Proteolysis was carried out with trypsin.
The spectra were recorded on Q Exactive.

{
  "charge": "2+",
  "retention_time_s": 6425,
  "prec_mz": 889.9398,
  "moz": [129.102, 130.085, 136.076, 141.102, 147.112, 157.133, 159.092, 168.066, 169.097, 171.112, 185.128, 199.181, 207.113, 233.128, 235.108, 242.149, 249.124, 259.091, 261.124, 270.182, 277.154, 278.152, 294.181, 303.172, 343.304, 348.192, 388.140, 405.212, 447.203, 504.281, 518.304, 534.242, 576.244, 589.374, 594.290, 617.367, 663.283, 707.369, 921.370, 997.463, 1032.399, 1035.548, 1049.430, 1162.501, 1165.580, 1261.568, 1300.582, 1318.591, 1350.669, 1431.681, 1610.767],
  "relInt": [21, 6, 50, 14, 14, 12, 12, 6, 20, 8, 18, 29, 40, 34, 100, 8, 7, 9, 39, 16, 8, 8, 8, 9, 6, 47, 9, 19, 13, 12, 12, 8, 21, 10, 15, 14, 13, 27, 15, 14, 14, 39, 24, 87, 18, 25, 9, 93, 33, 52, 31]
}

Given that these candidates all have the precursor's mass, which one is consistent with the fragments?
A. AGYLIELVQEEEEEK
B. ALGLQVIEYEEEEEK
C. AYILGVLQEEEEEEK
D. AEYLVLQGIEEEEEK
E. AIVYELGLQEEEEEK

C
Count the b and y ions that match: 6 for A, 5 for B, 13 for C, 3 for D and 4 for E.

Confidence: 99%
Fragment annotation:
129.102 → y_1-18
130.085 → y_1-17
136.076 → imm. Y
147.112 → y_1
171.112 → internal-LG
207.113 → a_2
235.108 → b_2
242.149 → internal-LQ
259.091 → internal-EE
270.182 → internal-LGV
277.154 → internal-YI
348.192 → b_3
518.304 → b_5
534.242 → y_4
589.374 → a_6
617.367 → b_6
663.283 → y_5
921.370 → y_7
1032.399 → y_8-17
1049.430 → y_8
1162.501 → y_9
1261.568 → y_10
1300.582 → y_11-18
1318.591 → y_11
1431.681 → y_12